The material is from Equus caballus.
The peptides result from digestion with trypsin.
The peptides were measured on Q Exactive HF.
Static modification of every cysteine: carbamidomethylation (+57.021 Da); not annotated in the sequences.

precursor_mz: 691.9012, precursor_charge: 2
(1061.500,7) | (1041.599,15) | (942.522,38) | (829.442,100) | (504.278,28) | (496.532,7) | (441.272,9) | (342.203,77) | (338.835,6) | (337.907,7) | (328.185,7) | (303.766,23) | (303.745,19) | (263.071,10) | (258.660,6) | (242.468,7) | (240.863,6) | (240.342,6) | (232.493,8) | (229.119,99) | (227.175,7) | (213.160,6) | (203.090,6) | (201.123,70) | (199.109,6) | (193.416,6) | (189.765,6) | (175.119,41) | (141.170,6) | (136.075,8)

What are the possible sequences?
1) DILVLPLDLTDR, 0.99

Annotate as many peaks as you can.
y1 = 175.12, a2 = 201.12, internal LV = 213.16, internal IL = 227.18, b2 = 229.12, b3 = 342.20, b4 = 441.27, y4 = 504.28, y7 = 829.44, y8 = 942.52, y9 = 1041.60

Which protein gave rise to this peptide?
Dehydrogenase/reductase 7 (DHRS7, F6ZYE1), residues 104 to 115.